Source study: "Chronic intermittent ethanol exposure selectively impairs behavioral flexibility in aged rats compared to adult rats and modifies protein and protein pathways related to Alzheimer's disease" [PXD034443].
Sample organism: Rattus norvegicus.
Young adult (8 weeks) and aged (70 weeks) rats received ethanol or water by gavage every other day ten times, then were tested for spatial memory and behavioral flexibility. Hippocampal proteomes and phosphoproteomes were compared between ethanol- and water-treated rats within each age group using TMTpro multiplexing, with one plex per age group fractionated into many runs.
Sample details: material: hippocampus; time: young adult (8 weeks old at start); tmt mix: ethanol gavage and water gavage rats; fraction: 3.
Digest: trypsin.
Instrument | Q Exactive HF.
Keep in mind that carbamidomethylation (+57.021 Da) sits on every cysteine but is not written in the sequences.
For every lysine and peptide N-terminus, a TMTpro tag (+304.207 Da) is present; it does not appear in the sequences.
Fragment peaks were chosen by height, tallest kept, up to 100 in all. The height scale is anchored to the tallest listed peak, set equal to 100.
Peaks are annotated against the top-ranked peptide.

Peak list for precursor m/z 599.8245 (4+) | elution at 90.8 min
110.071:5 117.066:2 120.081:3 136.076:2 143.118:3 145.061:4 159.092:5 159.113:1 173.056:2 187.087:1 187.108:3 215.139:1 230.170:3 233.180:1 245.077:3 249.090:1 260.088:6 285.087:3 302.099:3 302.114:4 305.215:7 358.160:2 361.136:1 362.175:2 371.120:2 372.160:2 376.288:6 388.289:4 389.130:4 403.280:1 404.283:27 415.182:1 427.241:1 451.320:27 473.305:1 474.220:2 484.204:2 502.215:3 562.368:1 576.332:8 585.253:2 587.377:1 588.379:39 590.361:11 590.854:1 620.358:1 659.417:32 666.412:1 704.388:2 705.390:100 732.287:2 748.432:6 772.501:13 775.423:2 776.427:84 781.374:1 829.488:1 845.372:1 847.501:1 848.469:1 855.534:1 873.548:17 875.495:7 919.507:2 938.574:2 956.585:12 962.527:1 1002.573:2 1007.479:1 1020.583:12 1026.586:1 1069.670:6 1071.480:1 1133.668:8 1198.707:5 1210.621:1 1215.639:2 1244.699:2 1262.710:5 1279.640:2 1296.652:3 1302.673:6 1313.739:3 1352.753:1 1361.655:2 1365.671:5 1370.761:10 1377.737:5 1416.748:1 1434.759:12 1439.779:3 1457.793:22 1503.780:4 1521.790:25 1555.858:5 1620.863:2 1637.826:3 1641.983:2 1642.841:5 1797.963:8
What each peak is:
mz,ion
110.071,Imm-H
117.066,internal-SG-CO
145.061,internal-SG
159.092,Imm-W
159.113,internal-VS-CO
173.056,internal-GD
187.108,internal-VS
215.139,internal-TL
245.077,internal-DE
249.090,internal-M(ox)T
260.088,internal-SGD
302.099,internal-GDE
302.114,internal-WD
305.215,tag ion
358.160,internal-DEL
362.175,internal-LM(ox)T
376.288,a1
389.130,internal-SGDE
404.283,b1
415.182,internal-GDEL
451.320,y1
562.368,a2
588.379,y2
590.361,b2
659.417,y3
705.390,b3
748.432,a4
772.501,y4
776.427,b4
847.501,a5
855.534,y5-H2O
873.548,y5
875.495,b5
956.585,y6-CH4SO
962.527,b6
1002.573,y6-H2O
1020.583,y6
1069.670,y7-CH4SO
1133.668,y7
1198.707,y8-CH4SO
1244.699,y8-H2O
1262.710,y8
1313.739,y9-CH4SO
1370.761,y10-CH4SO
1377.737,y9
1416.748,y10-H2O
1434.759,y10
1457.793,y11-CH4SO
1503.780,y11-H2O
1521.790,y11
1620.863,y12
Peptide: VWDAVSGDELM(ox)TLAHK (confident)
Modified residues: oxidation on M11
Molecular formula: C94[13C]14H172N22[15N]4O32S
Share of listed intensity explained: 83%
Order not fixed by the main ion series: none
Further peaks fit a co-eluting peptide: VSEVEAVLSQK, charge 3, m/z 599.69; its peaks: b3 620.358, y3 666.412, b5 848.469, b6 919.507